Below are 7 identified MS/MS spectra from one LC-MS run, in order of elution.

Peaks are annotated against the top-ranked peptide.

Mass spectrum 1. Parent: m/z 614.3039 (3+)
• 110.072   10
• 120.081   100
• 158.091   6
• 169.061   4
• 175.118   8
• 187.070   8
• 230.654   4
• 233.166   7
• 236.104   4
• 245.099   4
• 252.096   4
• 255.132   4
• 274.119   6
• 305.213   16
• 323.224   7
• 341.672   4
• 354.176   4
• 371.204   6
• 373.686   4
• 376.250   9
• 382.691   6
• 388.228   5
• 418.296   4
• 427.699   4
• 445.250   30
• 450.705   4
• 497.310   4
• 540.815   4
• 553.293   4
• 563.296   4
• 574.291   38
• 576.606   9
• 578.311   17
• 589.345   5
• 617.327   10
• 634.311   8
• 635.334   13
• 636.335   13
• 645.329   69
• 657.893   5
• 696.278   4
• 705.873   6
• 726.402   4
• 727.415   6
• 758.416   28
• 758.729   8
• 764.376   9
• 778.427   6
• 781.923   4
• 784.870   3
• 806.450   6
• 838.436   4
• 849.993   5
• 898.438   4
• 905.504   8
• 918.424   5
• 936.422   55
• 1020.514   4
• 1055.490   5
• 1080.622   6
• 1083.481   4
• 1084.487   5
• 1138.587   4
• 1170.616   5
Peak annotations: [(175.118, "y1"), (388.228, "y4"), (445.250, "y5"), (574.291, "y6"), (645.329, "y7"), (758.416, "y8"), (1020.514, "y10"), (376.250, "b1"), (578.311, "b3"), (635.334, "b4"), (764.376, "b5"), (936.422, "b7"), (1083.481, "b8"), (158.091, "y1-NH3"), (371.204, "y4-NH3"), (617.327, "b4-H2O"), (918.424, "b7-H2O"), (1055.490, "a8"), (169.061, "int(GE-H2O)"), (187.070, "int(GE)"), (120.081, "imm F"), (305.213, "intact tag"), (1084.487, "b8 13C")]
Candidate: (tmtpro)-ADSGEGDFLAEGGGVR
Chance of being right: 99%
Alternative assignments: -
Formula: C71[13C]7H122N20[15N]2O29; Matched intensity: 68%; Protein match: Fibrinogen alpha chain (FGA, P02671); Measured neutral mass: 1839.890 Da; Termini: one end was not made by the enzyme

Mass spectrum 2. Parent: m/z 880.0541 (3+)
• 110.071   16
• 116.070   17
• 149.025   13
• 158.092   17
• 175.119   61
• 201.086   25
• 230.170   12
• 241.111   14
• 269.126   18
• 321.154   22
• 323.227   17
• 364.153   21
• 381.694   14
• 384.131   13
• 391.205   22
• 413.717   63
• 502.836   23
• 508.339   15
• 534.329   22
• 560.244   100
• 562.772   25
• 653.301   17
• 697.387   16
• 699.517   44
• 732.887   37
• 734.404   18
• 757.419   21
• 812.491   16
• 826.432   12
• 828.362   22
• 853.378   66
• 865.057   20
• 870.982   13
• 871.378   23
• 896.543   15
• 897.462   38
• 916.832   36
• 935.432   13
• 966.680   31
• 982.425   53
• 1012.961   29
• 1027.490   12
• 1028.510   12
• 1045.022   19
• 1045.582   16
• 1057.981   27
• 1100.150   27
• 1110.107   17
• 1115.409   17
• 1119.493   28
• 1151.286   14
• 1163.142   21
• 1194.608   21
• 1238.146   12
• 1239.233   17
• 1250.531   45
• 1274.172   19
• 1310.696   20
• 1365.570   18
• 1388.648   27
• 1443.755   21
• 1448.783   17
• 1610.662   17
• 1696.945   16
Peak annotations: [(175.119, "y1"), (653.301, "y4"), (853.378, "y6"), (982.425, "y7"), (1119.493, "y8"), (560.244, "y8²⁺"), (1250.531, "y9"), (1365.570, "y10"), (1610.662, "y13"), (534.329, "b2"), (697.387, "b3"), (826.432, "b4"), (897.462, "b5"), (1028.510, "b6"), (1388.648, "b10"), (158.092, "y1-NH3"), (321.154, "y2-NH3"), (364.153, "int(YEA)"), (110.071, "imm H")]
Candidate: (tmtpro)-TQYEAMASSN(deam)MHEAEEWYR
Chance of being right: 98%
Alternative assignments: -
Formula: C107[13C]7H165N27[15N]2O39S2; Matched intensity: 39%; Protein match: Glial fibrillary acidic protein (GFAP, P14136); Measured neutral mass: 2637.140 Da

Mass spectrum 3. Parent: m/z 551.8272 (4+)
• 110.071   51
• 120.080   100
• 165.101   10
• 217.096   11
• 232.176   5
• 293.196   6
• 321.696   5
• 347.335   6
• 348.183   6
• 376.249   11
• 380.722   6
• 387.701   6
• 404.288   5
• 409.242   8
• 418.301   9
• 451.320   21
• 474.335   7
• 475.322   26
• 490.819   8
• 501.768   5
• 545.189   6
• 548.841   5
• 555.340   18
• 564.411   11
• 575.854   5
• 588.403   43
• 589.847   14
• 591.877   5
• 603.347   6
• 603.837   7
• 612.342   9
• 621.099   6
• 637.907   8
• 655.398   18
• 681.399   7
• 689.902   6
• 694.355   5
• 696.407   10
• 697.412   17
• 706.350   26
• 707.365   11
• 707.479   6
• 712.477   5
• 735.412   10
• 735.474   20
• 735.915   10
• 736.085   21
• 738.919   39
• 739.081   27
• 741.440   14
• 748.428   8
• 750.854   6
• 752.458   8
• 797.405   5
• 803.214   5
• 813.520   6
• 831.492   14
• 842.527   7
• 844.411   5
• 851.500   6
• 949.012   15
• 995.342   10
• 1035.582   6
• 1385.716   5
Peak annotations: [(451.320, "y1"), (490.819, "y3²⁺"), (555.340, "y4²⁺"), (655.398, "y6²⁺"), (735.412, "y7²⁺"), (376.249, "b1"), (475.322, "b2"), (588.403, "b3"), (735.474, "b4"), (589.847, "y5-H2O²⁺"), (120.080, "imm F"), (735.915, "y7²⁺ 13C")]
Candidate: (tmtpro)-AVLFC(cam)LSED(-h2o)K(tmtpro)K(tmtpro)
Chance of being right: 85%
Alternative assignments: -
Formula: C82[13C]21H169N17[15N]6O26S; Matched intensity: 37%; Protein match: Cofilin-1 (CFL1, P23528); Measured neutral mass: 2203.280 Da

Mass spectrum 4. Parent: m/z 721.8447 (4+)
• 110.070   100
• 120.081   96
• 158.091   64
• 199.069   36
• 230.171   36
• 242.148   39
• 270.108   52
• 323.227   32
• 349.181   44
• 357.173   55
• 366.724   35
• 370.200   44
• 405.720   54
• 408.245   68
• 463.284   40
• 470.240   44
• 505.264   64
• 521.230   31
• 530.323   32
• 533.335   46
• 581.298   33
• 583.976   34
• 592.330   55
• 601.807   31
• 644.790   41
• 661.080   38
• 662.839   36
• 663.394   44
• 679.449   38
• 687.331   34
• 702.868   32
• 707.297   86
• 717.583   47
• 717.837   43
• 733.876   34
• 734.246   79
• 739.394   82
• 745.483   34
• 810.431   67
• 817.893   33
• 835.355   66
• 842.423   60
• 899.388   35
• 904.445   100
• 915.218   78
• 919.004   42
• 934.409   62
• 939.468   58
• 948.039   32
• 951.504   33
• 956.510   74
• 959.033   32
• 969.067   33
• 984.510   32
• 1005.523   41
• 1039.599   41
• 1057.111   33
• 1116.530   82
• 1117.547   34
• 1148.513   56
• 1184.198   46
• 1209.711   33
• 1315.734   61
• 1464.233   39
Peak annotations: [(349.181, "y3"), (521.230, "y5"), (707.297, "y7"), (835.355, "y8"), (1116.530, "y11"), (644.790, "y13²⁺"), (463.284, "b2"), (592.330, "b3"), (739.394, "b4"), (810.431, "b5"), (939.468, "b6"), (158.091, "y1-NH3"), (270.108, "int(GDP)"), (120.081, "imm F")]
Candidate: (tmtpro)-GTEFAESADAALQGDPALQDAGDSSR selected as M+1
Chance of being right: 90%
Alternative assignments: -
Formula: C113[13C]7H188N32[15N]2O48; Matched intensity: 28%; Protein match: Glycophorin-C (GYPC, P04921); Measured neutral mass: 2883.350 Da (M+1 peak)

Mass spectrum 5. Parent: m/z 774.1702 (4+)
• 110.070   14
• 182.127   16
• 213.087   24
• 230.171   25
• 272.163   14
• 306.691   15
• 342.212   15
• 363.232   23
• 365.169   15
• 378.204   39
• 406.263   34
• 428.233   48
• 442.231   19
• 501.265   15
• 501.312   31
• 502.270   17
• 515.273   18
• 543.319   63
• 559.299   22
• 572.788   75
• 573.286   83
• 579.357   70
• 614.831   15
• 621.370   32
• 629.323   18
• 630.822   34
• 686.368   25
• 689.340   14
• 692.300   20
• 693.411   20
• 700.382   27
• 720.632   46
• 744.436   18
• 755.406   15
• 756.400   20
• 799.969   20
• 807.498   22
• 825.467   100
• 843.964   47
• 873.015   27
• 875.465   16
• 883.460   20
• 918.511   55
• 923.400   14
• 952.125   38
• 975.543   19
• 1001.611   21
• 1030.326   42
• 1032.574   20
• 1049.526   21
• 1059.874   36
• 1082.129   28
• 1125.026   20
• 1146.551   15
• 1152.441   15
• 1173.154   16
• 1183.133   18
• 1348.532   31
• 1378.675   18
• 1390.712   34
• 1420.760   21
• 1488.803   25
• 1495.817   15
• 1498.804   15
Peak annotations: [(807.498, "y4"), (1001.611, "y6"), (501.312, "y6²⁺"), (579.357, "y7²⁺"), (693.411, "y9²⁺"), (825.467, "y11²⁺"), (918.511, "y12²⁺"), (406.263, "b1"), (543.319, "b2"), (272.163, "b2²⁺"), (755.406, "b4"), (378.204, "b4²⁺"), (883.460, "b5"), (442.231, "b5²⁺"), (572.788, "b7²⁺"), (629.323, "b8²⁺"), (110.070, "imm H"), (573.286, "b7²⁺ 13C")]
Candidate: (tmtpro)-THPDQFNLWYTLDRPPIGWK(tmtpro) selected as M+1
Chance of being right: 99%
Alternative assignments: -
Formula: C134[13C]14H216N32[15N]4O36; Matched intensity: 40%; Protein match: NADH-cytochrome b5 reductase 2 (CYB5R2, Q6BCY4); Measured neutral mass: 3092.652 Da (M+1 peak)

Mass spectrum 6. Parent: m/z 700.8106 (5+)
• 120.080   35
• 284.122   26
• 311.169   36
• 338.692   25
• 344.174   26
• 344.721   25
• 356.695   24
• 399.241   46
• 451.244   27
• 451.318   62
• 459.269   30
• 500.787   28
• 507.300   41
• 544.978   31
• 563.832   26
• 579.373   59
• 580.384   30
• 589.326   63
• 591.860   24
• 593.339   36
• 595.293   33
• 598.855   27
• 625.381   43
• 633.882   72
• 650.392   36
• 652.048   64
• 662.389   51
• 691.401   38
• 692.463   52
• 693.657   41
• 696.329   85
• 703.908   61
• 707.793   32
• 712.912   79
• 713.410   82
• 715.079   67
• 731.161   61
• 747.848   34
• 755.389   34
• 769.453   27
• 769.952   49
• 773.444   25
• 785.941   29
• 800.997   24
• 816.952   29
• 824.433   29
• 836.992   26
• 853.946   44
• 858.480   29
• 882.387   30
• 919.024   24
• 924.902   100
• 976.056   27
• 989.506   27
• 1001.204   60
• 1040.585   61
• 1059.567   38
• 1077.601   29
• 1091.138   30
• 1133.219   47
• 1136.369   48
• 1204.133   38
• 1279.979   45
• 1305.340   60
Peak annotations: [(451.318, "y1"), (579.373, "y2"), (692.463, "y3"), (633.882, "b6²⁺"), (662.389, "b7²⁺"), (712.912, "b8²⁺"), (769.453, "b9²⁺"), (919.024, "b12²⁺"), (703.908, "b8-H2O²⁺"), (713.410, "b8²⁺ 13C"), (769.952, "b9²⁺ 13C")]
Candidate: (tmtpro)-TK(tmtpro)EEVAGTLEAVQTIQSITQALQK(tmtpro) selected as M+1
Chance of being right: 90%
Alternative assignments: -
Formula: C135[13C]21H267N33[15N]6O49; Matched intensity: 23%; Protein match: F-BAR domain only protein 2 (FCHO2, Q0JRZ9); Measured neutral mass: 3499.017 Da (M+1 peak)

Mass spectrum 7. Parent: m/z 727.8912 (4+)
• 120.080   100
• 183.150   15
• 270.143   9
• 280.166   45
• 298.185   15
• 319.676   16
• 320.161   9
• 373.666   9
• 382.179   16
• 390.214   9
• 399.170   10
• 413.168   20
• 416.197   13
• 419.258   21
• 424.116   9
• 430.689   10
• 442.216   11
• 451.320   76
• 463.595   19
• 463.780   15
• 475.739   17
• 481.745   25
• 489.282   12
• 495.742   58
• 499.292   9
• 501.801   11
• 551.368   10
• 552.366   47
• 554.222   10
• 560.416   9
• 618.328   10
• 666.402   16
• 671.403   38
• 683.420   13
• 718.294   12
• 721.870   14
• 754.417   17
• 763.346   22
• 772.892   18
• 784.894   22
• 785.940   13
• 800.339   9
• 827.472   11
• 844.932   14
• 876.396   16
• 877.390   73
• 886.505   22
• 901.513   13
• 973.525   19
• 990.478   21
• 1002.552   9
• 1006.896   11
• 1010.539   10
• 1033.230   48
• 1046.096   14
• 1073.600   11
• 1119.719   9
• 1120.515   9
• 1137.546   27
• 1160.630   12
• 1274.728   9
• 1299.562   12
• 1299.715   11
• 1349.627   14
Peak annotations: [(451.320, "y1"), (552.366, "y2"), (901.513, "y5"), (1073.600, "y7"), (1160.630, "y8"), (785.940, "y12²⁺"), (419.258, "b1"), (763.346, "b4"), (877.390, "b5"), (990.478, "b6"), (1137.546, "b7"), (1120.515, "b7-NH3"), (320.161, "int(TAF)"), (120.080, "imm F")]
Candidate: (tmtpro)-NDNDNIFLSPLSISTAFAMTK(tmtpro) selected as M+1
Chance of being right: 99%
Alternative assignments: -
Formula: C117[13C]14H209N27[15N]4O40S; Matched intensity: 36%; Protein match: Antithrombin-III (SERPINC1, P01008); Measured neutral mass: 2907.536 Da (M+1 peak)

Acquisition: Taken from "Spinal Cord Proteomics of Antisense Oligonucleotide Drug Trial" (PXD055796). The sample was taken from Homo sapiens. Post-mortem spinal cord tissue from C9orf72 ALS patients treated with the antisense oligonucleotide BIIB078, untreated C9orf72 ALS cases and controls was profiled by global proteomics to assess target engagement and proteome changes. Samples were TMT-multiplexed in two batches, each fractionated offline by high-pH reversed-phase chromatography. Sample conditions: run type: fraction series; material: spinal cord tissue; extract: high-pH reversed-phase peptide fraction; fraction: 28. enzyme=trypsin. MS2 spectra: HCD, acquired on Orbitrap Astral.